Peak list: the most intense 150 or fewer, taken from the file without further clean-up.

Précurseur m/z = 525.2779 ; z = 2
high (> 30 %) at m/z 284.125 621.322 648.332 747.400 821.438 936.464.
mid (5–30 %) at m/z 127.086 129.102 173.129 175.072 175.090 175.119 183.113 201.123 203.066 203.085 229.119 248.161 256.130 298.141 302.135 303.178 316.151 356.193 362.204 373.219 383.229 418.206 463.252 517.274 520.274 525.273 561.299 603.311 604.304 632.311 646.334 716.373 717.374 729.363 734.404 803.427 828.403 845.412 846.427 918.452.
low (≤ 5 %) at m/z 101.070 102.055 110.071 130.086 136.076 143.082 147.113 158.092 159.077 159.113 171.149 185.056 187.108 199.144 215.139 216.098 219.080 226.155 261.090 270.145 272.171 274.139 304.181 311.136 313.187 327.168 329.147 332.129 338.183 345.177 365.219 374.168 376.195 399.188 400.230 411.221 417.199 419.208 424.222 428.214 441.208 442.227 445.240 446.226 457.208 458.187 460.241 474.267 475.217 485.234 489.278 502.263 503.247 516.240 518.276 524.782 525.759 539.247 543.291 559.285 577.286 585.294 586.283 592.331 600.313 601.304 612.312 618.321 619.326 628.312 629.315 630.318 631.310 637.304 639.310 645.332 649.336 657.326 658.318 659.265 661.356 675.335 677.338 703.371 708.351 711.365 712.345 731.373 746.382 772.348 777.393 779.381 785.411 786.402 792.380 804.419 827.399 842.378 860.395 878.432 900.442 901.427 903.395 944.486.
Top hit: IDSITGTNTK
Confidence in the match: 99%
Close rivals: none
PTMs: none; Elemental formula: C43H76N12O18; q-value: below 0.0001; Protein match: Thioredoxin domain-containing protein (g.24038, A0A1B6GKS1); Residues whose order the peaks leave open: none
Marked peaks:
129.102: y1-18
130.086: y1-17
147.113: y1
159.077: internal-TG
175.072: internal-DS-28
185.056: internal-DS-18
201.123: a2
203.066: internal-DS
215.139: internal-IT
216.098: internal-TN
229.119: b2
248.161: y2
298.141: b3-18
316.151: b3
345.177: y3-17
362.204: y3
374.168: internal-TGTN
411.221: y8^2+
417.199: internal-DSIT
445.240: y4-18
446.226: y4-17
463.252: y4
502.263: y5-18
503.247: y5-17
520.274: y5
603.311: y6-18
621.322: y6
717.374: y7-17
734.404: y7
803.427: y8-18
821.438: y8
918.452: y9-18
936.464: y9
Further peaks fit a co-eluting peptide: AMEAQVDAGR/2 at m/z 524.25, with y1 175.119, b2 203.085, y3 303.178, b3 332.129, y4 418.206, y5 517.274, y6 645.332, y7 716.373, y8 845.412

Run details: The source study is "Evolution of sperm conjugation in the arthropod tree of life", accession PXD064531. Conditions of this sample: organism: Cuerna striata; material: spermatostyles (pooled from several males); extract: SDS-PAGE gel slice, in-gel tryptic digest; fraction: gel slice 3. For digestion, trypsin was used. The spectra were recorded on Orbitrap Fusion Lumos.